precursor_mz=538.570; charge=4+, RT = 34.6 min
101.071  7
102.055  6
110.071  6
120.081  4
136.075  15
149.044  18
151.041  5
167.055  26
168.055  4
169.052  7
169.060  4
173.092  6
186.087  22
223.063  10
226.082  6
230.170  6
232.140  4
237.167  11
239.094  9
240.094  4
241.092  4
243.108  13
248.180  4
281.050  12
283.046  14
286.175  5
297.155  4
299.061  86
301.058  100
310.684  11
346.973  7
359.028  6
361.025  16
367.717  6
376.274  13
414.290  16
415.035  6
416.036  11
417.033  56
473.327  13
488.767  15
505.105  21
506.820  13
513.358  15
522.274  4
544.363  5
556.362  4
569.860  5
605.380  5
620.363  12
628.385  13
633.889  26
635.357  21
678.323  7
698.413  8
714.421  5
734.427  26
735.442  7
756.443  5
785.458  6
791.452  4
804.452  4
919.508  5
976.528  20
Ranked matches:
- (+229.16)-ALVDQEGAIRPIDAPK(+229.16) [99%]
Calculated mass: 2150.2465 Da
Share of listed intensity explained: 19%
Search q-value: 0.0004
Measured neutral mass: 2150.251 Da
Stretches of unproven order: A1-L2, I9-D13
Fragment ions: y1 376.27 | y2 473.33 | y2 2+ 237.17 | y3 544.36 | y8 2+ 569.86 | y9 2+ 605.38 | y10 2+ 633.89 | y11 2+ 698.41 | b2 414.29 | b3 513.36 | b4 628.39 | b5 756.44 | b13 2+ 804.45 | imm. Q 101.07 | imm. E 102.06 | cleaved tag 230.17

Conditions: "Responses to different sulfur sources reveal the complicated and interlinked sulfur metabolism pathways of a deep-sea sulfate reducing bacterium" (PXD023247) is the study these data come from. Sample organism: Oceanidesulfovibrio marinus. Sample conditions: run type: fraction series; strain: CS1; material: cells. Digest: trypsin. The instrument was Q Exactive Plus, and the fragmentation method was HCD.